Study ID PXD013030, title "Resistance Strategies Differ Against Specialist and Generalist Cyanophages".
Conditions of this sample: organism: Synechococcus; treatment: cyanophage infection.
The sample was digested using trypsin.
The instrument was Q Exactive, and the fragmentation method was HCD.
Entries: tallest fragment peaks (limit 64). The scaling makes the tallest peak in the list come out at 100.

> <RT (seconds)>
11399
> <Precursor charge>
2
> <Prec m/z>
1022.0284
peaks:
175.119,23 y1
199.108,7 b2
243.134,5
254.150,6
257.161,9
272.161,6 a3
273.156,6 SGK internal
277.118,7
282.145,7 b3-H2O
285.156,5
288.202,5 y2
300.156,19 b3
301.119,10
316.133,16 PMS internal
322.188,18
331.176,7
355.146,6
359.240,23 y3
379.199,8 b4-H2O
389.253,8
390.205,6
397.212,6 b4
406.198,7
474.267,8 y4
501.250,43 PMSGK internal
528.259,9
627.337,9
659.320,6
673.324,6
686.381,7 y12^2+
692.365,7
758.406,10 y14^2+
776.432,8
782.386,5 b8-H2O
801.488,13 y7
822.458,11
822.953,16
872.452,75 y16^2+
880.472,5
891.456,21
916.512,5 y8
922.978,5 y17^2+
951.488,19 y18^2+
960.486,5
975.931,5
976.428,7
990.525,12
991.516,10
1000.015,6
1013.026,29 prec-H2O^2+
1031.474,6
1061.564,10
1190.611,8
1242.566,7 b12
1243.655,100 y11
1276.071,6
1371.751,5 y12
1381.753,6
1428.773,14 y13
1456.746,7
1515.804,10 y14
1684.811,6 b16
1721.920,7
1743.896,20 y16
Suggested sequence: (+42.01)-VGTPMSGKPTEDTLIDALR
How sure: very strong
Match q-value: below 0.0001 | Residues the ladder does not order: P9-E11, T13-I15